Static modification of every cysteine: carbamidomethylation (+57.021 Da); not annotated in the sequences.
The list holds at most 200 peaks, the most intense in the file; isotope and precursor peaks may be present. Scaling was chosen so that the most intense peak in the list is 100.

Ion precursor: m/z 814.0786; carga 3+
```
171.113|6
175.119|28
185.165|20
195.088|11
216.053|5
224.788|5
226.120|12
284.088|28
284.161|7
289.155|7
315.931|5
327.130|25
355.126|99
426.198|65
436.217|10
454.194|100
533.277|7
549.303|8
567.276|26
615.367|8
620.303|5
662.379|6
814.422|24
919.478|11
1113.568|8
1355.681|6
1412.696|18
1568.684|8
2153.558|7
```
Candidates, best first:
1. (-17.03)-QDGAVIVPQHGIEGHQELLSSSR 99%
Mods: cyclisation to pyroglutamate on the N-terminus
Calculated mass: 2439.2142 Da
Precursor mass error: -0.1 ppm
Explained intensity: 81%
Backbone bonds with an ion: 12 of 22
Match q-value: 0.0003
Order taken from the database: Q1-G3, V7-H10, I12-E13, G14-H15, Q16-E17
Matched peaks:
mz,ion
175.119,y1 +R
436.217,y4 +SSS
549.303,y5 +L
662.379,y6 +L
919.478,y8 +QE
1113.568,y10 +GH
1355.681,y12 +IE
1412.696,y13 +G
284.088,b3 +(-17.03)-QDG
355.126,b4 +A
454.194,b5 +V
567.276,b6 +I
327.130,a4
426.198,a5
171.113,internal AV
195.088,internal HG
226.120,internal PQ

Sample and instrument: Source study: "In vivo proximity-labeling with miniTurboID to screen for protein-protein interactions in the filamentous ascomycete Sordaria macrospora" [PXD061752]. Sample species: Sordaria macrospora. Conditions of this sample: material: mycelium, biotin affinity-enriched proteins; medium: Biomalt maize medium. The peptides come from proteins digested with trypsin. Mass spectrometer used: Q Exactive HF. Where isotope peaks gave a fragment's charge, it was converted to its singly charged m/z.